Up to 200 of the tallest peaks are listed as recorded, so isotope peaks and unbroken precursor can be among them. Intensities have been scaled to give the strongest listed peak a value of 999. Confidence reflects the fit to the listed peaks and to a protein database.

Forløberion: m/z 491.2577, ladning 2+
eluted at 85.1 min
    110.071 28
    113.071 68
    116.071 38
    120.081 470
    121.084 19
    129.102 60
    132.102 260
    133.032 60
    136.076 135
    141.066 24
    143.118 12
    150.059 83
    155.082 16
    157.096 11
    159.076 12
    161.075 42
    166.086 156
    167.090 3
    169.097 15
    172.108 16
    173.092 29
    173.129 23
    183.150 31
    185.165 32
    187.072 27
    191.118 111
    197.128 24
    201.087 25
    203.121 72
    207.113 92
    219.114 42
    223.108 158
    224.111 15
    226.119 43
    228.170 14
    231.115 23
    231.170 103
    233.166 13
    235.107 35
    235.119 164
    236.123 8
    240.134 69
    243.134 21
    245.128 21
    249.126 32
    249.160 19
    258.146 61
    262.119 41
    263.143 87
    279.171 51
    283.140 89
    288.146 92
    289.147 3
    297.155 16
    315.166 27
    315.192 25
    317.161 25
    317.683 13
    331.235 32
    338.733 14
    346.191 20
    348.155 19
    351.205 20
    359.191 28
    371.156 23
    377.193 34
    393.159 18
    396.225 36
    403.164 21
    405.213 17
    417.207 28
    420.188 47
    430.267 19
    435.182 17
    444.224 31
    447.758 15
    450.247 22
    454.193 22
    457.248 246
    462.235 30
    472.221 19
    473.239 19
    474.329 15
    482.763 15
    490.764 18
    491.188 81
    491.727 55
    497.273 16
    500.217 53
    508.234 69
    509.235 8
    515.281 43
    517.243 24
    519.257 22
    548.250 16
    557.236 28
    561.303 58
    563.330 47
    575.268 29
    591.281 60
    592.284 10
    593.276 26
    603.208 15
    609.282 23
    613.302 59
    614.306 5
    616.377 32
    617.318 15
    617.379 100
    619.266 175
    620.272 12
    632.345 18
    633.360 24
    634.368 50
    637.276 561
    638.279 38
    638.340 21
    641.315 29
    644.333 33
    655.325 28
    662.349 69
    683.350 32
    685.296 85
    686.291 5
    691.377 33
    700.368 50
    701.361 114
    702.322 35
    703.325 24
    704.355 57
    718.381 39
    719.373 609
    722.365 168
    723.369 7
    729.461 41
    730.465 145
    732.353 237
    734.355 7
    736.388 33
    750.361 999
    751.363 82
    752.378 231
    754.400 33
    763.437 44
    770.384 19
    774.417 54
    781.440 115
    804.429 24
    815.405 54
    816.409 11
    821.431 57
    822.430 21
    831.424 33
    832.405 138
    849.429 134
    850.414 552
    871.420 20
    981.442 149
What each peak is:
mz,ion
719.373,b7+
850.414,b8+
120.081,immonium F
132.102,y1+
832.405,b8-H2O+
701.361,b7-H2O+
263.143,y2+
662.349,b6+
240.134,b2-H2O+
258.146,b2+
515.281,b5+
262.119,int(GFG)
691.377,a7+
644.333,b6-H2O+
359.191,b3+
121.084,immonium F M+1
393.159,int(GFGM)
405.213,int(TVGF)
497.273,b5-H2O+
Candidates: {"KETVGFGML": "99%"}
Mods: none; Precursor error: +0.8 ppm; Explained intensity: 25%; Backbone bonds with an ion: 6 of 8; Protein: Ragulator complex protein LAMTOR2 (LAMTOR2, Q9Y2Q5); Residues: 96-104; Protein's organism: Homo sapiens

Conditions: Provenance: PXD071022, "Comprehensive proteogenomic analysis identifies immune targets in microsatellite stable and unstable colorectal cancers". Sample origin: Homo sapiens. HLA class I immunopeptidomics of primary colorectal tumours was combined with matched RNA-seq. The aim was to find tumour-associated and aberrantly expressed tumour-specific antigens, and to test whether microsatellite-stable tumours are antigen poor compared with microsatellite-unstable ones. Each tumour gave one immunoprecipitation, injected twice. Experimental condition: material: primary tumor tissue (large intestine); clinical group: colorectal adenocarcinoma; extract: HLA class I peptides (W6/32 immunoprecipitation). There was no protease digestion in this experiment. Mass spectrometer used: Orbitrap Ascend.